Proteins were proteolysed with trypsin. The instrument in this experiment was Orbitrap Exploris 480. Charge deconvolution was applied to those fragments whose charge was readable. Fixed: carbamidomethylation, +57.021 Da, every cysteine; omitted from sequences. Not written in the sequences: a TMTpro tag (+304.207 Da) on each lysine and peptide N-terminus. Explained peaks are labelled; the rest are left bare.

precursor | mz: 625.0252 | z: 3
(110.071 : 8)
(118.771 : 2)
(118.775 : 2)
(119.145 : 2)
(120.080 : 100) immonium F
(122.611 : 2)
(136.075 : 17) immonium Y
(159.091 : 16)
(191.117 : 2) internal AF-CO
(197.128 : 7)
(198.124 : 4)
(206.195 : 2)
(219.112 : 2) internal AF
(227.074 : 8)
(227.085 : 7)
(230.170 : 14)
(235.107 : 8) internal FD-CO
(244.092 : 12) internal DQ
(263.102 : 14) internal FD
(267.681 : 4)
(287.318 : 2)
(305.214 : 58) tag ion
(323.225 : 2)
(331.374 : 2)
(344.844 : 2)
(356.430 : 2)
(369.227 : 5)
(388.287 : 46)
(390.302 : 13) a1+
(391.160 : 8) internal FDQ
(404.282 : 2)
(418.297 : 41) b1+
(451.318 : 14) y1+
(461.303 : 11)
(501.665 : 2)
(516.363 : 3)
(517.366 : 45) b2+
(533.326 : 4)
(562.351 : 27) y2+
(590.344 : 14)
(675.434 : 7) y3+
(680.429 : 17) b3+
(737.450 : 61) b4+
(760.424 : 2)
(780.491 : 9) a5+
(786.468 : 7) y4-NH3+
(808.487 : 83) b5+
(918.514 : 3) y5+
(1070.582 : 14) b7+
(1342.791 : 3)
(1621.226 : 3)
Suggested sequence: IVYGAFDQIE[-18.0106]K - highly likely
Calculated mass: 1872.0642 Da | Error: -5.6 ppm | Explained intensity: 76% | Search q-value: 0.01 | Precursor neutral mass: 1872.054 Da